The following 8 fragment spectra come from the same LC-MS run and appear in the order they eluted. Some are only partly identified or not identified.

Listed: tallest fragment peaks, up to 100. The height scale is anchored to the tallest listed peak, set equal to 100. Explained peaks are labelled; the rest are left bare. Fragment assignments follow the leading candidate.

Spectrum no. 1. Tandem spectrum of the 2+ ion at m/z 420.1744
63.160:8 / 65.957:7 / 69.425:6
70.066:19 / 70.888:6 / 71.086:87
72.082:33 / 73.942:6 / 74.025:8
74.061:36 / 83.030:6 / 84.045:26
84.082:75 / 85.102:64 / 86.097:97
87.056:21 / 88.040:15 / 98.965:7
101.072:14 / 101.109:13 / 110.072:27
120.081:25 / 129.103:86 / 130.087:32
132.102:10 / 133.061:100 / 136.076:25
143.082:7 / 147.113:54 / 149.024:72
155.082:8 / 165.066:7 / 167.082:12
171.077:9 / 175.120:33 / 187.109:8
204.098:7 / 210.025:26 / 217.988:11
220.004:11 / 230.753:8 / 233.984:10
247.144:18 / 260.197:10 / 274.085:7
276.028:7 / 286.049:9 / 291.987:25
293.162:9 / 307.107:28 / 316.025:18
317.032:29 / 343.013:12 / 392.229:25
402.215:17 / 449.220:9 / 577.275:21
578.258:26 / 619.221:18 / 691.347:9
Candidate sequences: no confident match

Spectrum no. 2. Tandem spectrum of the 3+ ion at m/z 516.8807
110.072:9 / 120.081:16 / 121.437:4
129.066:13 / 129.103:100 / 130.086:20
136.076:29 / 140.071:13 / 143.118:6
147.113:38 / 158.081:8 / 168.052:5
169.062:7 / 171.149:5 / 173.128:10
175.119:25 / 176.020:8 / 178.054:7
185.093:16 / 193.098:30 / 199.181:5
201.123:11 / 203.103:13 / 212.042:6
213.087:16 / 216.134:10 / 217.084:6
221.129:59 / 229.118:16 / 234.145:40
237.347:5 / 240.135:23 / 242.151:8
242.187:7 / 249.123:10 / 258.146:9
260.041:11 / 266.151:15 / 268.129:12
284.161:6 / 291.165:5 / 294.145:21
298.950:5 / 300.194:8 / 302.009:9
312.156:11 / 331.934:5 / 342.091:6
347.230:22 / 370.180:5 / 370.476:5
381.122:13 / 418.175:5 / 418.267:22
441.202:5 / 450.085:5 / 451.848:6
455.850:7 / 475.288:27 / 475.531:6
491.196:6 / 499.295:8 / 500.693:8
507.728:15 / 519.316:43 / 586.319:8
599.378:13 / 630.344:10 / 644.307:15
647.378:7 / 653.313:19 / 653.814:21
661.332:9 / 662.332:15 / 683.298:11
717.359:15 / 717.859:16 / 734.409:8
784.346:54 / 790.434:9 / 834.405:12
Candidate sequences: not identified

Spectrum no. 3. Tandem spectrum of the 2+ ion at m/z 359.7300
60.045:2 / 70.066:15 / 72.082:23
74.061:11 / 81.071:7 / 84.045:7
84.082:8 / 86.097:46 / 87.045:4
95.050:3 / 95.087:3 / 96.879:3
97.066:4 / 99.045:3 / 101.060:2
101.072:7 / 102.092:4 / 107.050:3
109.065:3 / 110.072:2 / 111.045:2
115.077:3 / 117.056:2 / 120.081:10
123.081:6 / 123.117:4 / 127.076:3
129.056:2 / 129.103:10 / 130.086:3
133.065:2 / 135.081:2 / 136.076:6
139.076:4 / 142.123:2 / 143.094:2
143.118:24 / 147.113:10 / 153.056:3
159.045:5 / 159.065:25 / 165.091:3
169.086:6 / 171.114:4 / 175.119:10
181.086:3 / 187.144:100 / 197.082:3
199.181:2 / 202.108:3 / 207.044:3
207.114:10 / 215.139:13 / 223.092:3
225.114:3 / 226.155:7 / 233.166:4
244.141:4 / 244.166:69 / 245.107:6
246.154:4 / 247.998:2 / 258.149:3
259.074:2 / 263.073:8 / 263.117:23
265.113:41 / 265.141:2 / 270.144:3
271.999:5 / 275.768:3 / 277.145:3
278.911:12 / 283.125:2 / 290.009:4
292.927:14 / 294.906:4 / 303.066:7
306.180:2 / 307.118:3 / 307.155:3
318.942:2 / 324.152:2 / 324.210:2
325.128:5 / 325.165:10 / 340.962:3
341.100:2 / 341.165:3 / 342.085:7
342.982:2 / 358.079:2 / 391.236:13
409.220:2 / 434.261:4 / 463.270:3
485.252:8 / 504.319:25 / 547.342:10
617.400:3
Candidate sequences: unidentified

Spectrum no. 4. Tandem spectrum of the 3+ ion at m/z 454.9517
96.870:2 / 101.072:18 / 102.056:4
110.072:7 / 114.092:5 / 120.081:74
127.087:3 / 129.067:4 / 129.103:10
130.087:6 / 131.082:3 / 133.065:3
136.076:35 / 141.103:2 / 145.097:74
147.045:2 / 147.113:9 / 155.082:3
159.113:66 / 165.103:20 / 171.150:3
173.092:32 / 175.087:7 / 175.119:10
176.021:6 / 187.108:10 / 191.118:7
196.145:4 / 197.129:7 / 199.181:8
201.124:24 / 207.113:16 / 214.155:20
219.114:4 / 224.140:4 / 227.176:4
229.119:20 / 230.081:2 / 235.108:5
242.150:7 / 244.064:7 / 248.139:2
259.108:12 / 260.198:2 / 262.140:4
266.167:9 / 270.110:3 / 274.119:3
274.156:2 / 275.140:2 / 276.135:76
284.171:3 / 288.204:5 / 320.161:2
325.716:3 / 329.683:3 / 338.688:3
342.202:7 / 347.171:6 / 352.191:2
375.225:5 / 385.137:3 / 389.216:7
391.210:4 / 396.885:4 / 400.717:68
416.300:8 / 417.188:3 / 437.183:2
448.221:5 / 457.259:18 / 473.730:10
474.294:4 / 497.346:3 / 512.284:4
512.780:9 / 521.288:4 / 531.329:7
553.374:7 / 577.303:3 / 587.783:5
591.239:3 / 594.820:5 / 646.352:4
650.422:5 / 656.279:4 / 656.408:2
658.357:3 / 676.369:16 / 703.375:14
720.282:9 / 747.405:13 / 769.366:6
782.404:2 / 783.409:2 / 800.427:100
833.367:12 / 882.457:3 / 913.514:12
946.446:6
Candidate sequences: unknown

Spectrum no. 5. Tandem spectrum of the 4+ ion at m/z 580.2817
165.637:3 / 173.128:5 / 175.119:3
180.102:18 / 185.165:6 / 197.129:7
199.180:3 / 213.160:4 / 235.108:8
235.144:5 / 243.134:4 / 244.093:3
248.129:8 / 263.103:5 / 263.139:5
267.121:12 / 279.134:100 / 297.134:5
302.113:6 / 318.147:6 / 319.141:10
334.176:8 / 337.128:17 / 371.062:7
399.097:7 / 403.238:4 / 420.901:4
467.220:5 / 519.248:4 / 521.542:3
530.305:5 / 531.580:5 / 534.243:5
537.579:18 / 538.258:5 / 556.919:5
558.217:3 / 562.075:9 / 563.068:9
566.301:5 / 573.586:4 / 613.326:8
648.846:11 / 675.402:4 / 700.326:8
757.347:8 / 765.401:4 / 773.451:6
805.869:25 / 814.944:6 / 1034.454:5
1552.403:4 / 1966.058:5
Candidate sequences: unidentified

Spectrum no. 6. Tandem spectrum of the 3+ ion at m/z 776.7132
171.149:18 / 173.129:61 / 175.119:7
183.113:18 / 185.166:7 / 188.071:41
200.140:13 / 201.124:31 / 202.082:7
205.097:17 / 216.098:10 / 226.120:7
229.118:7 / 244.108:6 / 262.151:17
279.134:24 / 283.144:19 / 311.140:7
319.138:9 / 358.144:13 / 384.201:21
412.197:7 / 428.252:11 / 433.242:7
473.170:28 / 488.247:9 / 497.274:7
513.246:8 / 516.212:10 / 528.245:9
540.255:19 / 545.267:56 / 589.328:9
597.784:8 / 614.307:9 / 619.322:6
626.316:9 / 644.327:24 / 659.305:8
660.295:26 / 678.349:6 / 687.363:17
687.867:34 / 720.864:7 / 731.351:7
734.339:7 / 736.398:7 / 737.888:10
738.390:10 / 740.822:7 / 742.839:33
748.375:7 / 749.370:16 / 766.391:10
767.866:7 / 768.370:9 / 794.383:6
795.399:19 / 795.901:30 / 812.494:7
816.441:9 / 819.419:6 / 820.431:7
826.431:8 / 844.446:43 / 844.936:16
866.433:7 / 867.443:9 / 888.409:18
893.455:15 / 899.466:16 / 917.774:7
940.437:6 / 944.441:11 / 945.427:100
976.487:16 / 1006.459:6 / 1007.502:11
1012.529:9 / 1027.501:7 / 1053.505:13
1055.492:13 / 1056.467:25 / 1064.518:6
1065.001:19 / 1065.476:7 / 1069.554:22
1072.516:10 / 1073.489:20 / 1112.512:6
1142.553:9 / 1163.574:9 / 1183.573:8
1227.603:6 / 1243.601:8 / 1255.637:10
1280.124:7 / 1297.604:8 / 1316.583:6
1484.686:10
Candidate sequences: no peptide assigned

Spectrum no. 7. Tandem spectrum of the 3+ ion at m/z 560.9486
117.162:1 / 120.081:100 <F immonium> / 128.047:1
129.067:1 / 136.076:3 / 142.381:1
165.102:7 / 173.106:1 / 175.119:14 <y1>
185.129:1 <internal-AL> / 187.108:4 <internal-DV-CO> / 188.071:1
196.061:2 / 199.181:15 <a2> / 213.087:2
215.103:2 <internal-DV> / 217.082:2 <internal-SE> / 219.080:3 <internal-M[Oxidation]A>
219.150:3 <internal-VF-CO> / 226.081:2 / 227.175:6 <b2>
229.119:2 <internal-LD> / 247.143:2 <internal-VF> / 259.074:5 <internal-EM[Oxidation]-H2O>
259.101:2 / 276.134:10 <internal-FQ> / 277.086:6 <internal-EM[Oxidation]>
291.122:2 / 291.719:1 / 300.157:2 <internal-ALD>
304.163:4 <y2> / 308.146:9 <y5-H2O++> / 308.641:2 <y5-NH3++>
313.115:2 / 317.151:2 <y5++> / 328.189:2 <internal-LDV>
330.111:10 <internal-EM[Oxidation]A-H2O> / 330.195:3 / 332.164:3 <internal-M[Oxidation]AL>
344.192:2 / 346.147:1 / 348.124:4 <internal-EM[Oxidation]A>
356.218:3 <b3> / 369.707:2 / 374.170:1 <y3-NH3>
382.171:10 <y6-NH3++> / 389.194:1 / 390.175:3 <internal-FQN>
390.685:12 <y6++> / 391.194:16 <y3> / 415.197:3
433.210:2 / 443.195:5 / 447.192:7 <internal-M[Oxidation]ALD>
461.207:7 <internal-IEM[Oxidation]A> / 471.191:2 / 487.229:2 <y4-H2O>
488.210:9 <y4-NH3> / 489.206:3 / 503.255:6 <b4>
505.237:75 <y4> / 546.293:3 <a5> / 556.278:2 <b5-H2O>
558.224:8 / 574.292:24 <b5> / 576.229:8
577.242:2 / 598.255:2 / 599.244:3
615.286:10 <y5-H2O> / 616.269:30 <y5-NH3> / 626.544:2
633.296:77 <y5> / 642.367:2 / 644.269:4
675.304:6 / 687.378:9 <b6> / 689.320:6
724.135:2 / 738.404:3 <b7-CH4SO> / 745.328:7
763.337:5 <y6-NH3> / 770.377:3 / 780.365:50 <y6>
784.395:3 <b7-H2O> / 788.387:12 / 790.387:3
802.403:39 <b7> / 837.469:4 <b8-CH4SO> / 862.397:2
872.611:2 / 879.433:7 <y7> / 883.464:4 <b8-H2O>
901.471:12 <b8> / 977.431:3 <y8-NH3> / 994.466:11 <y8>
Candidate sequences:
  LIEM[Oxidation]ALDVFQNSER (confidence 0.99)

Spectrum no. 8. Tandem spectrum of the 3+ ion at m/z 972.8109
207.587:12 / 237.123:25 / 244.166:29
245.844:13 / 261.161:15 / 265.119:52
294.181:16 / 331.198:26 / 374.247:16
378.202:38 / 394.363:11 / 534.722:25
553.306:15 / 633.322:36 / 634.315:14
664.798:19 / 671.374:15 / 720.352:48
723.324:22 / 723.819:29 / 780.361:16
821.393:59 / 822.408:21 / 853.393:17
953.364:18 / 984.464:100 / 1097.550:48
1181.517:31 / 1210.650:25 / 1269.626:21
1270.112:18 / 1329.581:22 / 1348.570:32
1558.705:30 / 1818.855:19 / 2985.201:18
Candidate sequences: no reliable match

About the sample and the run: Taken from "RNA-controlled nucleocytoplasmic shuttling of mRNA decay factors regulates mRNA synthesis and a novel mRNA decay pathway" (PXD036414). The sample was prepared from Saccharomyces cerevisiae. The sample: treatment: anti-FLAG pull-down (bait Xrn1-FLAG); extract: SDS-PAGE in-gel tryptic digest. Enzyme used for proteolysis: trypsin. Instrument = Q Exactive; fragmentation = HCD.